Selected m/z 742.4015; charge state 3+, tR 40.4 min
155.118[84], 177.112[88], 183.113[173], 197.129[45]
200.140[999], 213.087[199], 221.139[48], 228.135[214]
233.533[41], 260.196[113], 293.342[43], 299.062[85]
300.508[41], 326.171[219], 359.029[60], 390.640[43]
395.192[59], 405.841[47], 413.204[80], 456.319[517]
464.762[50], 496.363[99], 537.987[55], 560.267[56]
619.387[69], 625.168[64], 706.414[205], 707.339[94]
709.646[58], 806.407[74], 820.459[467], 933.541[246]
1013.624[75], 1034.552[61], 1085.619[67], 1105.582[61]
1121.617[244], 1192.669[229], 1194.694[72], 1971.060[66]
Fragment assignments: {"y2+": 260.20, "y4+": 456.32, "y5+": 619.39, "y6+": 706.41, "y7+": 820.46, "y8+": 933.54, "y10+": 1121.62, "y11+": 1192.67, "b2+": 228.14, "a2+": 200.14, "int. PV": 197.13, "int. PD": 213.09, "int. LPD": 326.17, "int. PDLS": 413.20, "int. PDLSFF": 707.34}
First choice: NLPDLSFFVASTLNSYPVLK
Est. probability: 90%
Modified residues: none
Chemical formula: C105H161N23O30
Share of listed intensity explained: 70%
Bonds covered: 9 of 19
Residues the ladder does not order: N1-L2, P3-V9, S11-T12, P17-V18, L19-K20

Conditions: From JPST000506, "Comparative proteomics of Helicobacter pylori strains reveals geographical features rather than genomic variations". The digestion used trypsin.